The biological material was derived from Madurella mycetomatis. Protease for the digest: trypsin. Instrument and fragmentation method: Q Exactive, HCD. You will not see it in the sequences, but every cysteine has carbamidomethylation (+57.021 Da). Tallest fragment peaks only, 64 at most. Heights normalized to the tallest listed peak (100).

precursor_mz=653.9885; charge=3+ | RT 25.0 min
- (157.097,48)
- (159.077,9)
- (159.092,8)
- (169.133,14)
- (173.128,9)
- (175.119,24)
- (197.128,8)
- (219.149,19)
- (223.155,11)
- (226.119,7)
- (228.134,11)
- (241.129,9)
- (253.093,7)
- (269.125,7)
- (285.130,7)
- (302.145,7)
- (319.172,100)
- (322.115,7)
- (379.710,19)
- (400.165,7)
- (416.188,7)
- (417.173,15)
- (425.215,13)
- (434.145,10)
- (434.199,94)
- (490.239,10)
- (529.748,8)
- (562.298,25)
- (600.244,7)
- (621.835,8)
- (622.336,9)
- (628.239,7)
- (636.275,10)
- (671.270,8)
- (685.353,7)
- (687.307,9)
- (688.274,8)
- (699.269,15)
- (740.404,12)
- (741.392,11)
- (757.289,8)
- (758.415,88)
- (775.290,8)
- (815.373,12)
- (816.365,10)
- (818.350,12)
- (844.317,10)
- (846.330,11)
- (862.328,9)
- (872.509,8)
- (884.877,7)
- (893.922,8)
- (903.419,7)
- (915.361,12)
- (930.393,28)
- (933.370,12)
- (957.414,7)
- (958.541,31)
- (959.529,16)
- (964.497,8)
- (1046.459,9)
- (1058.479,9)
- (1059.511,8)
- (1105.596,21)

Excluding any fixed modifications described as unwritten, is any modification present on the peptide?
Affirmative: deamidation on N16.

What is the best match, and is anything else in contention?
#1 GVASSNSDHFSIPVKN[Deamidated]GSR, 0.98

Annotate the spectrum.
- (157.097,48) [b2]
- (159.077,9) [AS internal]
- (159.092,8) [n/a]
- (169.133,14) [PV-CO internal]
- (173.128,9) [n/a]
- (175.119,24) [y1]
- (197.128,8) [PV internal]
- (219.149,19) [n/a]
- (223.155,11) [n/a]
- (226.119,7) [n/a]
- (228.134,11) [b3]
- (241.129,9) [n/a]
- (253.093,7) [DH internal]
- (269.125,7) [n/a]
- (285.130,7) [n/a]
- (302.145,7) [y3-NH3]
- (319.172,100) [y3]
- (322.115,7) [n/a]
- (379.710,19) [y7^2]
- (400.165,7) [n/a]
- (416.188,7) [y4-H2O]
- (417.173,15) [y4-NH3]
- (425.215,13) [n/a]
- (434.145,10) [n/a]
- (434.199,94) [y4]
- (490.239,10) [n/a]
- (529.748,8) [n/a]
- (562.298,25) [y5]
- (600.244,7) [n/a]
- (621.835,8) [y11^2]
- (622.336,9) [y11^2+i]
- (628.239,7) [n/a]
- (636.275,10) [n/a]
- (671.270,8) [n/a]
- (685.353,7) [n/a]
- (687.307,9) [n/a]
- (688.274,8) [n/a]
- (699.269,15) [n/a]
- (740.404,12) [y7-H2O]
- (741.392,11) [y7-NH3]
- (757.289,8) [n/a]
- (758.415,88) [y7]
- (775.290,8) [n/a]
- (815.373,12) [n/a]
- (816.365,10) [n/a]
- (818.350,12) [n/a]
- (844.317,10) [n/a]
- (846.330,11) [n/a]
- (862.328,9) [n/a]
- (872.509,8) [n/a]
- (884.877,7) [n/a]
- (893.922,8) [y17-NH3^2]
- (903.419,7) [n/a]
- (915.361,12) [n/a]
- (930.393,28) [n/a]
- (933.370,12) [n/a]
- (957.414,7) [n/a]
- (958.541,31) [y9]
- (959.529,16) [n/a]
- (964.497,8) [n/a]
- (1046.459,9) [n/a]
- (1058.479,9) [n/a]
- (1059.511,8) [n/a]
- (1105.596,21) [y10]

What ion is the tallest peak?
The peak at m/z 319.172 belongs to y3, i.e. the last 3 residues (GSR), charge 1+.

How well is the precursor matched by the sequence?
Compared with the calculated m/z (653.9888), the error amounts to -0.5 ppm.